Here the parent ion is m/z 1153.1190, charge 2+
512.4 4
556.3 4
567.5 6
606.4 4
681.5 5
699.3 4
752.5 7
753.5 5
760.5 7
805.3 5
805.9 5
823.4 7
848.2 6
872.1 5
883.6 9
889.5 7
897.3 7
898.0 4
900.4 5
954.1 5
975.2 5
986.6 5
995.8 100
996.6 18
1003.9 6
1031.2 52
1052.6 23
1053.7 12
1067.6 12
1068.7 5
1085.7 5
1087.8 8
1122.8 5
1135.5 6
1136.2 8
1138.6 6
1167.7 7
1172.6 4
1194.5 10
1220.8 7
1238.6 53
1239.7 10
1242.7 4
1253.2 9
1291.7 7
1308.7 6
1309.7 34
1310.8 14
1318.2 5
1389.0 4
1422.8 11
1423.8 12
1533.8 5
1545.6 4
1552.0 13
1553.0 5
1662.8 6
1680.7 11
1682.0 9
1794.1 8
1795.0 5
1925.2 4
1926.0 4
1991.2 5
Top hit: MIAPVLEELAADYEGK[+8.0142]ADILK[+8.0142]
Chance of being right: 0.99
Molecular formula: C91[13C]12H169N19[15N]4O33S
Theoretical neutral mass: 2304.2258 Da
Error: -1.0 ppm
Explained intensity: 68%
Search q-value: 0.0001
Fragment assignments:
y5: 567.5
y7: 760.5
y8: 889.5
y9: 1052.6
y10: 1167.7
y11: 1238.6
y12: 1309.7
y13: 1422.8
y14: 1552.0
y15: 1680.7
y16: 1794.1
y18(2+): 995.8
y19(2+): 1031.2
y20(2+): 1087.8
b5: 512.4
b8: 883.6
b10: 1067.6
b11: 1138.6
b14: 1545.6
y11-18: 1220.8
y12-18: 1291.7
y14-18: 1533.8
y15-18: 1662.8
y9+i: 1053.7
b10+i: 1068.7
y11+i: 1239.7
y12+i: 1310.8
y14+i: 1553.0
y16+i: 1795.0

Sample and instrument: Source organism: Staphylococcus aureus subsp. aureus str. Newman. Recorded for this sample: strain: Newman; material: cells; medium: chemically defined medium without methionine; treatment: methionine addition after methionine deprivation; dose: 10 mM methionine. Protein digestion was performed with trypsin. Fragment masses are of low resolution, good to about 0.5 m/z.